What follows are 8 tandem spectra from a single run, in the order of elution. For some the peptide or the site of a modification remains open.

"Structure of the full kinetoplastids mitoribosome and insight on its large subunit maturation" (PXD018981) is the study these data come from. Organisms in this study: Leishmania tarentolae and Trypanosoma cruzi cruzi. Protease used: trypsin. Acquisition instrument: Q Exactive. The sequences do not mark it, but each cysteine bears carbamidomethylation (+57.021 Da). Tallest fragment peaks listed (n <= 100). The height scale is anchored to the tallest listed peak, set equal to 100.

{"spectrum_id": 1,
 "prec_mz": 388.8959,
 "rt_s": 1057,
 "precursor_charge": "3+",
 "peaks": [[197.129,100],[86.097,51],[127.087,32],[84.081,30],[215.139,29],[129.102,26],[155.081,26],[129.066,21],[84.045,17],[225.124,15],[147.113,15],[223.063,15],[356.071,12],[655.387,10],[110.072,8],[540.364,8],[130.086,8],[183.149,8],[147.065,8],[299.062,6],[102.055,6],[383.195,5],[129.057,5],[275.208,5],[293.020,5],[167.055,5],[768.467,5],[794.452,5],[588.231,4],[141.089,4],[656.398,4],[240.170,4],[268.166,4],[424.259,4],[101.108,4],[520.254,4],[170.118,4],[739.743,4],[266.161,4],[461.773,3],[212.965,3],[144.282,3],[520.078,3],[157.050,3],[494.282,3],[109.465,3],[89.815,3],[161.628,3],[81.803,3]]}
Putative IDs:
#1 EIGPIDHKKK 95%
Molecular formula: C52H89N15O15; Calculated mass: 1163.6663 Da; Neutral mass: 1163.666 Da
Peak labels:
| m/z | ion |
|---|---|
| 86.097 | imm(L/I) |
| 84.081 | imm(K-NH3) |
| 215.139 | a2 |
| 129.102 | y1-H2O |
| 84.045 | imm(E-H2O) |
| 225.124 | b2-H2O |
| 147.113 | y1 |
| 655.387 | y5 |
| 110.072 | imm(H) |
| 540.364 | y4 |
| 130.086 | y1-NH3 |
| 102.055 | a1 |
| 383.195 | internal GPID |
| 275.208 | y2 |
| 768.467 | y6 |
| 268.166 | internal IGP |
| 424.259 | y7-H2O++ |
| 101.108 | imm(K) |
| 461.773 | y8++ |

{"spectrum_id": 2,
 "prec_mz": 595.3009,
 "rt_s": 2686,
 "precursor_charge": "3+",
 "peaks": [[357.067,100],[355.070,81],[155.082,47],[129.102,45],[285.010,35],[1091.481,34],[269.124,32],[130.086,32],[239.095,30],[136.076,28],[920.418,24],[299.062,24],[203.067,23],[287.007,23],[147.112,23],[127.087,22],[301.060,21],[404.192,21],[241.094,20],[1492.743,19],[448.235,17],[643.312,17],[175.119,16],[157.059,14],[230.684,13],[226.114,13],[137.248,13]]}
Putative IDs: unassigned
Neutral mass: 1782.881 Da

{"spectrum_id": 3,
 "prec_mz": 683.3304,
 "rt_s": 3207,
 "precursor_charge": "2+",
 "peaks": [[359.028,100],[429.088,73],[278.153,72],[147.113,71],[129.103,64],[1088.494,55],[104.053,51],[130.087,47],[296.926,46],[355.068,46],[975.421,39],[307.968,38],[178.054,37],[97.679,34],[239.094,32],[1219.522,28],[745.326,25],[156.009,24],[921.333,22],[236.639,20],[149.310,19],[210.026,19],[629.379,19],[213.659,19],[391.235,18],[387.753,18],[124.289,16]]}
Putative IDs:
#1 REMAQEETLMK 85%
Molecular formula: C55H96N16O20S2; Calculated mass: 1364.6428 Da; Neutral mass: 1364.646 Da
Peak labels:
| m/z | ion |
|---|---|
| 278.153 | y2 |
| 147.113 | y1 |
| 129.103 | y1-H2O |
| 1088.494 | b9 |
| 104.053 | imm(M) |
| 130.087 | y1-NH3 |
| 975.421 | b8 |
| 1219.522 | b10 |
| 745.326 | b6 |
| 391.235 | y3 |

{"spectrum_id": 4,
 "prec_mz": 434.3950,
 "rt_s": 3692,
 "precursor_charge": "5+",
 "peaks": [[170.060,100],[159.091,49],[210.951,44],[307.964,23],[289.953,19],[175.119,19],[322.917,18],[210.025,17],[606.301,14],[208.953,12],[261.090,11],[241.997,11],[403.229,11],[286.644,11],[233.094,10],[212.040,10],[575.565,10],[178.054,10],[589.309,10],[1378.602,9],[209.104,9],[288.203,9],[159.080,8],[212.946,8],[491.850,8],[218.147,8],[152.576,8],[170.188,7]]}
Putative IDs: unknown
Neutral mass: 2166.939 Da

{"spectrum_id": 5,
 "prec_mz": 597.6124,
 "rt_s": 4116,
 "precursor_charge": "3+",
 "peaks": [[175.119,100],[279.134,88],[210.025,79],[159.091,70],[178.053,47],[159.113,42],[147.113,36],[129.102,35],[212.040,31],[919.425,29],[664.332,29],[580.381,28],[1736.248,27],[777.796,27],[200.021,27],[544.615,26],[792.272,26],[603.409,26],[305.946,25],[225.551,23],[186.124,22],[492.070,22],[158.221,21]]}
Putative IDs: not identified
Neutral mass: 1789.815 Da

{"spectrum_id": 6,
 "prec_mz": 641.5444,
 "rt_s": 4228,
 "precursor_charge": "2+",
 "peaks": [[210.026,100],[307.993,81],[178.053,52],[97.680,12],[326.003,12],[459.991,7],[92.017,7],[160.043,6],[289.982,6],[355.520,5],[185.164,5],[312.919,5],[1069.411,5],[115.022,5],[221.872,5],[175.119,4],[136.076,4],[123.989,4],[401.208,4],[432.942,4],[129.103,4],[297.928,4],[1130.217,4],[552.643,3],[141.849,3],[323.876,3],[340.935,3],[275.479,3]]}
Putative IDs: no confident match
Neutral mass: 1281.074 Da

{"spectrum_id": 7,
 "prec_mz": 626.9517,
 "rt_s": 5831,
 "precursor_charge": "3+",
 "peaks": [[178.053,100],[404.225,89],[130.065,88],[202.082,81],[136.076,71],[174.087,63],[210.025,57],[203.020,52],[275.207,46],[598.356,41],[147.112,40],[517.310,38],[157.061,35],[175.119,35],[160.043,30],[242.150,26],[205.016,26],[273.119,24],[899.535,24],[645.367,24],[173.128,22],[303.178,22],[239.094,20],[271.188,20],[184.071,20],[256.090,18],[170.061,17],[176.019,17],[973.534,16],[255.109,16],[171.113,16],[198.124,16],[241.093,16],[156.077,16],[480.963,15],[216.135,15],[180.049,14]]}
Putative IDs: unknown
Neutral mass: 1877.833 Da

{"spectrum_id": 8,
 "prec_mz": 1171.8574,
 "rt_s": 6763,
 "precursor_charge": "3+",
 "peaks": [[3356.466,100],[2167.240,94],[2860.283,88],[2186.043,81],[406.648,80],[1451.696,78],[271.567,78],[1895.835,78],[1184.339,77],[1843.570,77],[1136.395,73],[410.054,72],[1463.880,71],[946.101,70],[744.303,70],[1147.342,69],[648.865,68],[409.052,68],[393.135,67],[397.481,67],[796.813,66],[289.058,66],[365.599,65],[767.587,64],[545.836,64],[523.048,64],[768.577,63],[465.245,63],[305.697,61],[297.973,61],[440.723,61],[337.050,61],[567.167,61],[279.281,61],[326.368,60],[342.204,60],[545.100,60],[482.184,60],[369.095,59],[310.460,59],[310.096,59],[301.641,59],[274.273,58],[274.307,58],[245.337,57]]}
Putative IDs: no reliable match
Neutral mass: 3512.550 Da